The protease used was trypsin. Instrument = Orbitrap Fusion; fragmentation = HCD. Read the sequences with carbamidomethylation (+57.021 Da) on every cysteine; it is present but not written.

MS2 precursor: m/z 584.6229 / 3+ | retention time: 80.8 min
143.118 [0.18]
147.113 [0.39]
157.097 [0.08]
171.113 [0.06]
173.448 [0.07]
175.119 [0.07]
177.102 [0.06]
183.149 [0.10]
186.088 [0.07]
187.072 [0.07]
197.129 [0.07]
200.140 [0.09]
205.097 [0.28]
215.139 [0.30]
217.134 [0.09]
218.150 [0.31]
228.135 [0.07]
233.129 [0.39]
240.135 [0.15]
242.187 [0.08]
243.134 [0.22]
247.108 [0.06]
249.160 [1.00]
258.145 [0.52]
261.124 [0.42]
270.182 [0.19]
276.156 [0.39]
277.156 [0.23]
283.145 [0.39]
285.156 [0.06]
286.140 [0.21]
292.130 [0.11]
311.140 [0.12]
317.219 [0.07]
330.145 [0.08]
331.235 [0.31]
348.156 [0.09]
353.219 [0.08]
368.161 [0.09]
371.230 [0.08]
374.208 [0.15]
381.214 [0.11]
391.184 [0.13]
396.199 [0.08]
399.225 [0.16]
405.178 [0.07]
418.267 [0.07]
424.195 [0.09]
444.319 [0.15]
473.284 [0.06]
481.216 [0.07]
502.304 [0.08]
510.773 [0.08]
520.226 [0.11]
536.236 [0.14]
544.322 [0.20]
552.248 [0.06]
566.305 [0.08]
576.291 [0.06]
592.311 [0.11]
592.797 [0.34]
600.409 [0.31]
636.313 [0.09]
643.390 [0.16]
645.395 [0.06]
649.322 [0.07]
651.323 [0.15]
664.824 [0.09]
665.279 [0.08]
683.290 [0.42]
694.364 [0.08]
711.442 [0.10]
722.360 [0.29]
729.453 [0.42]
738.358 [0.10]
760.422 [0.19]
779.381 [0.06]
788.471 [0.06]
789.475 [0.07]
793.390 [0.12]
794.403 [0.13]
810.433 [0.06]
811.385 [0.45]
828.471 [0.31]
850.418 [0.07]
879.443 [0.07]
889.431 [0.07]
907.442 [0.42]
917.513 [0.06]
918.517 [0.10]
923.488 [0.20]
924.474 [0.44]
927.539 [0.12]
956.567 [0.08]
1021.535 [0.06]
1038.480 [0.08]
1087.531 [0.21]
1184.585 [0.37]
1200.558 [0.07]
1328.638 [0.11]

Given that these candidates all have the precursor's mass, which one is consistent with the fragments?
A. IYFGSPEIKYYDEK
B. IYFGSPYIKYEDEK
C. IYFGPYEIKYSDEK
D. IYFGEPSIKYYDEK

Best fit: B
Count of matched b and y ions: 12 for A, 15 for B, 8 for C and 9 for D.

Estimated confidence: 0.99
Ions assigned:
ion	m/z
y1	147.113
a2	249.160
y2-18	258.145
y2	276.156
b2	277.156
internal-FGS	292.130
internal-SPY-18	330.145
internal-SPY	348.156
internal-YFG	368.161
internal-PYI	374.208
y3	391.184
internal-GSPY	405.178
internal-PYIK	502.304
y4	520.226
internal-KYED	536.236
y9^2	592.797
y10^2	636.313
y11^2	664.824
y5-18	665.279
y5	683.290
y12^2	738.358
y6	811.385
y7-17	907.442
y7	924.474
y8	1087.531
y9	1184.585
y11	1328.638